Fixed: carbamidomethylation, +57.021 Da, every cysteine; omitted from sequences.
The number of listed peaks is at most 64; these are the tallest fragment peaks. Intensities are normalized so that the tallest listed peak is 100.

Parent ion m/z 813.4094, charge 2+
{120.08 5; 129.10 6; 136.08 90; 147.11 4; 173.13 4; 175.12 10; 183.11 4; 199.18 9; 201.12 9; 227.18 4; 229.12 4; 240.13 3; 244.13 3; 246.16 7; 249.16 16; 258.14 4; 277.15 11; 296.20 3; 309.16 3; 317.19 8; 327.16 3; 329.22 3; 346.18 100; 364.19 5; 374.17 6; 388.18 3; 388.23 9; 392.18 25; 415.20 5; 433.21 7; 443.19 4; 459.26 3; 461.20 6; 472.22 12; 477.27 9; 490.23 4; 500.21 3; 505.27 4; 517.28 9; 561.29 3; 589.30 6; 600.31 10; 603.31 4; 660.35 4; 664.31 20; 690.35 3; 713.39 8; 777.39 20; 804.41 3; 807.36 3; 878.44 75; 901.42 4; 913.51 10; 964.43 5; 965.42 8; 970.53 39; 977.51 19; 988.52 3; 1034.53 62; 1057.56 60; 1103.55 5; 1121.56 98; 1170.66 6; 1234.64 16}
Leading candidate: [+27.9949]-LSYLSGVTIM[+15.9949]EAAAR
Probability: 0.60
Lower-ranked matches: LS[+27.9949]YLSGVTIM[+15.9949]EAAAR 0.25
Peak labels, assuming the first: y1 = 175.12; y2 = 246.16; y3 = 317.19; y4 = 388.23; y5 = 517.28; y6 = 664.31; y7 = 777.39; y8 = 878.44; y9 = 977.51; y10 = 1034.53; y11 = 1121.56; y11 2+ = 561.29; y12 = 1234.64; b2 = 229.12; b3 = 392.18; b4 = 505.27; y6-CH4SO = 600.31; y7-CH4SO = 713.39; y9-CH4SO = 913.51; y10-CH4SO = 970.53; y11-CH4SO = 1057.56; y11-H2O = 1103.55; y12-CH4SO = 1170.66; y13-H2O 2+ = 690.35; b3-H2O = 374.17; a2 = 201.12; a3 = 364.19; a4 = 477.27; prec-H2O 2+ = 804.41; int LSG-H2O = 240.13; int SGV = 244.13; int YL-CO = 249.16; int LSG = 258.14; int YL = 277.15; imm Y = 136.08

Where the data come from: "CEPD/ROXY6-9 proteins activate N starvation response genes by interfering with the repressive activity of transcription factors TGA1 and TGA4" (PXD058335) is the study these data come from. The sample was taken from Arabidopsis thaliana. Recorded for this sample: strain: Col-0; material: root; treatment: biotin 150 µM, 1 h; extract: streptavidin pull-down of biotinylated proteins. The digest was prepared with trypsin. The instrument in this experiment was Q Exactive HF. Where isotope peaks gave a fragment's charge, it was converted to its singly charged m/z.